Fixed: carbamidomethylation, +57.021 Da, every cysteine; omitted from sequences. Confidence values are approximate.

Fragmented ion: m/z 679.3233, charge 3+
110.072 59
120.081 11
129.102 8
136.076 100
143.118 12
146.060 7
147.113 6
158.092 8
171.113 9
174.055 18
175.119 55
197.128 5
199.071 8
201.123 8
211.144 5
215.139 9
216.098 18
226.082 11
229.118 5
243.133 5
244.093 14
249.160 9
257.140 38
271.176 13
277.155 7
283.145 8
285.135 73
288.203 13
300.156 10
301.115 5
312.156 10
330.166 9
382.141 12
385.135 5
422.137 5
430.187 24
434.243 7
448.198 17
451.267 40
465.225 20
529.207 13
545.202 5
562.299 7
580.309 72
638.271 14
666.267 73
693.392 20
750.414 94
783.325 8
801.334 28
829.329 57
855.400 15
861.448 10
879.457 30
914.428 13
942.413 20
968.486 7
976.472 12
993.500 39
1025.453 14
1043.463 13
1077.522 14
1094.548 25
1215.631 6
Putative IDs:
1) HFYW(diox)YLTNEGIEYLR (prob. 0.90)
Precursor error: +0.2 ppm
Cleavages seen: 13 of 14
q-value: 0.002
Neutral mass: 2034.948 Da
Marked peaks: y1 175.119, y2 288.203, y3 451.267, y4 580.309, y5 693.392, y6 750.414, y7 879.457, y8 993.500, y9 1094.548, b2 285.135, b3 448.198, b4 666.267, b5 829.329, b6 942.413, b7 1043.463, y1-NH3 158.092, y2-NH3 271.176, y3-NH3 434.243, y4-H2O 562.299, y7-H2O 861.448, y8-NH3 976.472, y9-NH3 1077.522, b3-H2O 430.187, b7-H2O 1025.453, a2 257.140, a4 638.271, a5 801.334, internal GI-CO 143.118, internal GI 171.113, internal LT-H2O 197.128, internal LT 215.139, internal TN 216.098, internal NE-H2O 226.082, internal IE 243.133, internal NE 244.093, internal YL-CO 249.160, internal YL 277.155, internal EGI 300.156, internal NEG 301.115, internal YW(diox) 382.141, internal FYW(diox) 529.207, internal YW(diox)Y 545.202, H immonium 110.072, F immonium 120.081, Y immonium 136.076

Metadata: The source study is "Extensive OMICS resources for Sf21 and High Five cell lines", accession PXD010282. Organisms in this study: Spodoptera frugiperda and Trichoplusia ni. Experimental condition: strain: Sf21; material: cells; extract: tryptic peptides, high pH reversed-phase prefractionated; method: MaxQuant Andromeda peak list, HCD FTMS. Digestion enzyme: trypsin. The software merged each recognised isotope cluster into one peak at charge 1.